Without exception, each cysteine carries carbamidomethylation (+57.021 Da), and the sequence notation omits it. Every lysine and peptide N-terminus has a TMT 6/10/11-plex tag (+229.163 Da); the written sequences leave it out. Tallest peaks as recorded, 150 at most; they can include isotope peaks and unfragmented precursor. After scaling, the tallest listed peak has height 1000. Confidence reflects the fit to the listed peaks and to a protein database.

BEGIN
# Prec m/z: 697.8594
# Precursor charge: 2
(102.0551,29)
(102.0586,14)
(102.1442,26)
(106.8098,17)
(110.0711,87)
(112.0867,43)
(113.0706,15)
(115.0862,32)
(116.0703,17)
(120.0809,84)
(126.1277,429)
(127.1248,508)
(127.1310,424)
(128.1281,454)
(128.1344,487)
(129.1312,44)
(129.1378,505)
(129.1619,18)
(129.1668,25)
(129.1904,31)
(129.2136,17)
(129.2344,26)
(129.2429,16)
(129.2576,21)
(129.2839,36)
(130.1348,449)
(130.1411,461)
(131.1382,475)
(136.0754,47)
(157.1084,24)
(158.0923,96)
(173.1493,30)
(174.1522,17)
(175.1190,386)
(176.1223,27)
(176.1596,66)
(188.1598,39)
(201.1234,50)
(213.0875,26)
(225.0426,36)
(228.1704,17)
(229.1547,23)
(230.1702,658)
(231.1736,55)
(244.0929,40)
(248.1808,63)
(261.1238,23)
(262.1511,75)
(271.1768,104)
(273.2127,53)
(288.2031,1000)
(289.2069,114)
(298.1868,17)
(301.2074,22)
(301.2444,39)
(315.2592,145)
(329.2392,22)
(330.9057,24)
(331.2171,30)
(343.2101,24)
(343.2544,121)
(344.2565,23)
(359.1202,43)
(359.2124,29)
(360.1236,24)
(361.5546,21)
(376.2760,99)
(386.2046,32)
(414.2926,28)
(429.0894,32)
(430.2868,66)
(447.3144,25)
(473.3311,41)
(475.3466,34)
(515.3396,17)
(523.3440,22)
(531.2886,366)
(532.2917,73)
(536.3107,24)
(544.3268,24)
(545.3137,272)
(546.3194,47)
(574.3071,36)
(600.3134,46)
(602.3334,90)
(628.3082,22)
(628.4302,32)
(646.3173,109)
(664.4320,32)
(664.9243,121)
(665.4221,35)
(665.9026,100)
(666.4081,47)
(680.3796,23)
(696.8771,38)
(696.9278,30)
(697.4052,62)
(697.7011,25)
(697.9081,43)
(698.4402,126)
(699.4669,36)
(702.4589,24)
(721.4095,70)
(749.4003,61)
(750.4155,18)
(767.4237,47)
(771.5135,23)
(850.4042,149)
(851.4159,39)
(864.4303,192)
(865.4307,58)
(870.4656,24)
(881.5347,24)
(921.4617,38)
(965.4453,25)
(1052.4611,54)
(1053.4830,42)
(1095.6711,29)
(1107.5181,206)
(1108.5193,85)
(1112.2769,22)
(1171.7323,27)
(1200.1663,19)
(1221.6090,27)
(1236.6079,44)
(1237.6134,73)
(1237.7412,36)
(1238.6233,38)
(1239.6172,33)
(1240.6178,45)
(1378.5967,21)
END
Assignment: LSDGFN(+0.98)GADLR [99%]
Molecular formula: C57[13C]4H96N15[15N]O21 | From protein: 26S proteasome regulatory subunit 10B (Psmc6, A6KDZ6) | Species: Rattus norvegicus | Neutral mass: 1393.704 Da | Stretches of unproven order: A8-D9
Annotated peaks: 288.20 (y2), 230.17 (cleaved tag), 127.12 (tag reporter), 129.14 (tag reporter), 128.13 (tag reporter), 131.14 (tag reporter), 130.14 (tag reporter), 128.13 (tag reporter), 130.13 (tag reporter), 126.13 (tag reporter), 127.13 (tag reporter), 175.12 (y1), 531.29 (y5), 545.31 (b3), 1107.52 (b9), 864.43 (b6), 850.40 (y8), 315.26 (a1), 343.25 (b1), 289.21 (y2 13C), 646.32 (y6), 271.18 (y2-17), 158.09 (y1-17), 602.33 (b4), 1108.52 (b9 13C), 120.08 (immonium F), 532.29 (y5 13C), 721.41 (a5), 430.29 (b2), 749.40 (b5), 865.43 (b6 13C), 231.17 (cleaved tag 13C), 1052.46 (y10), 546.32 (b3 13C), 129.13 (tag reporter), 112.09 (immonium R-17), 359.12 (N(+0.98)GAD internal), 244.09 (N(+0.98)GA internal), 921.46 (b7), 386.20 (y3-17), 176.12 (y1 13C), 157.11 (y1-18), 344.26 (b1 13C), 628.31 (y6-18)

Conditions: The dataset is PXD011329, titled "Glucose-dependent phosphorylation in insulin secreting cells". Sample: Rattus norvegicus. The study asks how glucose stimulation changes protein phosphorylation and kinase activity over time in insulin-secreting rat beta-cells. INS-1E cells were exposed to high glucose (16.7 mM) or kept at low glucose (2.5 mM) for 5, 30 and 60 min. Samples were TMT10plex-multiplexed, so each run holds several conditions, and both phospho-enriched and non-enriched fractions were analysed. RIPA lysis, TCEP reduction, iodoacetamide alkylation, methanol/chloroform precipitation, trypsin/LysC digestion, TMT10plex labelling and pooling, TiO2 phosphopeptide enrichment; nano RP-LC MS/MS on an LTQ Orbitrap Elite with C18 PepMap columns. Conditions of this sample: strain: INS-1E; material: cell lysate; medium: Krebs-Ringer bicarbonate HEPES buffer; multiplexed conditions: high glucose 16.7 mM and low glucose 2.5 mM at 5, 30 and 60 min. Protease used: trypsin. The instrument used was LTQ Orbitrap Elite.